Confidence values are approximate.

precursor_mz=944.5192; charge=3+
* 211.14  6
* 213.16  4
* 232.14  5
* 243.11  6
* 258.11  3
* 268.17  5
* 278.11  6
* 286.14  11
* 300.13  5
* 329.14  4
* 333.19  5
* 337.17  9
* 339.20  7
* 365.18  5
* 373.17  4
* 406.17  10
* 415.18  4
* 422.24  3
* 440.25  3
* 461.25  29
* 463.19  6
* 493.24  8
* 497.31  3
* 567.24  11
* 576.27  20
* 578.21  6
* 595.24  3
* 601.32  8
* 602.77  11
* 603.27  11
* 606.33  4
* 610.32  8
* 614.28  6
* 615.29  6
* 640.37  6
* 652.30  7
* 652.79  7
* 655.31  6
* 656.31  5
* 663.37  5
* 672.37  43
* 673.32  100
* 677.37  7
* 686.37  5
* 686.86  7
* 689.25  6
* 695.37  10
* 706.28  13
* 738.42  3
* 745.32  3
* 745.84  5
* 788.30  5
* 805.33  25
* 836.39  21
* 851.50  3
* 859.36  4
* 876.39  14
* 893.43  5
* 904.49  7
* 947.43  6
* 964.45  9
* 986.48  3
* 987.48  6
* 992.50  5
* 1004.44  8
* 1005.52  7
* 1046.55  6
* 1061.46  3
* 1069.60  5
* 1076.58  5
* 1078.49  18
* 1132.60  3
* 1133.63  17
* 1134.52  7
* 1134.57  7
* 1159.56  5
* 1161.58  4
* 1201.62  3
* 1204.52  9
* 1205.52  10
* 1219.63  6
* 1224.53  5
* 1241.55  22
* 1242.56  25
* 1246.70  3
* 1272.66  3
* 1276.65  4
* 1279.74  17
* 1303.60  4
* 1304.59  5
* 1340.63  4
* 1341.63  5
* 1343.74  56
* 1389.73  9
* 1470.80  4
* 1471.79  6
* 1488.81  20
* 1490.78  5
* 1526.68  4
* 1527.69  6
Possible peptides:
#1 VLNGLKETYNSLGVPIGATVQAIQAM[Oxidation]K - confident
Formula: C125H211N33O39S; Calculated monoisotopic mass: 2830.5263 Da; Precursor mass error: +3.4 ppm; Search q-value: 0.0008
Peak identities: 1343.74 [y13] | 672.37 [y13^2] | 1488.81 [b14] | 1279.74 [y13-CH4SO] | 695.37 [b13^2] | 1389.73 [b13] | 601.32 [b11-H2O^2] | 610.32 [b11^2] | 493.24 [y4] | 904.49 [y8] | 686.86 [b13-NH3^2] | 339.20 [PIGA internal] | 677.37 [y6] | 1471.79 [b14-NH3] | 640.37 [y13-CH4SO^2] | 1219.63 [b11] | 365.18 [y3] | 268.17 [PIG internal] | 1069.60 [y11-CH4SO] | 1076.58 [y10] | 663.37 [y13-H2O^2] | 686.37 [b13-H2O^2] | 1470.80 [b14-H2O] | 606.33 [y5] | 213.16 [b2] | 1246.70 [y12] | 1201.62 [b11-H2O] | 497.31 [b5] | 440.25 [PIGAT internal] | 1132.60 [b10]

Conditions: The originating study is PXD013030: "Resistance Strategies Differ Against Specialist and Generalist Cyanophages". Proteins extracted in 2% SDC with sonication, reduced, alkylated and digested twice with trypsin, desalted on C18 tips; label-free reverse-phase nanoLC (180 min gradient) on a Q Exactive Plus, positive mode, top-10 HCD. Sample conditions: organism: Synechococcus; treatment: cyanophage infection. The enzyme used for digestion was trypsin. The experiment used HCD for fragmentation.